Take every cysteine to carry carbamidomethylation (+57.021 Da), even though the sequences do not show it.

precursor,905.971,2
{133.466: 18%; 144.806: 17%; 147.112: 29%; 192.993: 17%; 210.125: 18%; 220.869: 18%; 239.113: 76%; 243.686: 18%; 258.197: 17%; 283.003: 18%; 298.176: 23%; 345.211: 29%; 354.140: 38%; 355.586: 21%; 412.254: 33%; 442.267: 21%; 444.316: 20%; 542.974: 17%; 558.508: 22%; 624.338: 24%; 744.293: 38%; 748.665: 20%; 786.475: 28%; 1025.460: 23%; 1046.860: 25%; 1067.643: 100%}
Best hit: THDFNEPALIGGDIAIK
ID confidence: 90%
Modifications: none; Molecular formula: C81H127N21O26; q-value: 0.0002; Species: Sparus aurata
Peak annotations:
147.112,y1
239.113,b2
354.140,b3
444.316,y4
744.293,b6
786.475,y8
1025.460,b9
1067.643,y11

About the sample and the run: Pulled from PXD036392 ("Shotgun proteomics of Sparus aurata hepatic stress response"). Sample origin: Sparus aurata. Digestion enzyme: trypsin. Instrument: Q Exactive.